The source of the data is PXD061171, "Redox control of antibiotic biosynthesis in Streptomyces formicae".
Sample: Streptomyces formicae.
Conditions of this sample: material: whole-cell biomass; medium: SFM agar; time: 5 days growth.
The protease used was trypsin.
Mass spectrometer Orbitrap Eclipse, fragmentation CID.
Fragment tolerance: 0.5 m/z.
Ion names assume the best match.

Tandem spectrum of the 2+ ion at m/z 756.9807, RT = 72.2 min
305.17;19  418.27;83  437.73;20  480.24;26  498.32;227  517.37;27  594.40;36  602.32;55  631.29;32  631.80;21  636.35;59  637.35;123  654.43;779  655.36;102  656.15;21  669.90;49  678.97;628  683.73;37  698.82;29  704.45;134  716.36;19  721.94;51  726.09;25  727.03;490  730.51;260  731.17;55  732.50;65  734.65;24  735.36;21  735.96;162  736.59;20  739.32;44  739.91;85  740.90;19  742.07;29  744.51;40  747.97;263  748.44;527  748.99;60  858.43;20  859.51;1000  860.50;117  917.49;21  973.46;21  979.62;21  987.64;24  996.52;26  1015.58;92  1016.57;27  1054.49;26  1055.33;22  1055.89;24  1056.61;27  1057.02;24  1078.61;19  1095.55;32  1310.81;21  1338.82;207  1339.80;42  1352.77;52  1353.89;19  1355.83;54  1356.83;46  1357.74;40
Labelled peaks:
418.27,b1
480.24,y4-H2O
498.32,y4
517.37,b2
631.29,b3
637.35,y5-NH3
654.43,y5
655.36,y5 M+1
744.51,b4
748.44,prec-H2O++
859.51,b5
860.50,b5 M+1
979.62,y8-NH3
987.64,a6
996.52,y8
1015.58,b6
1016.57,b6 M+1
1078.61,y9-NH3
1310.81,a9
1338.82,b9
1339.80,b9 M+1
Suggested sequence: [+304.2071]-LVNIDRPLLR [0.99]
Theoretical neutral mass: 1511.9472 Da
Mass error: -0.3 ppm
Matched intensity: 52%
Backbone bonds with an ion: 7 of 9
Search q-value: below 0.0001
Protein's organism: Streptomyces formicae
Order taken from the database: P7-L9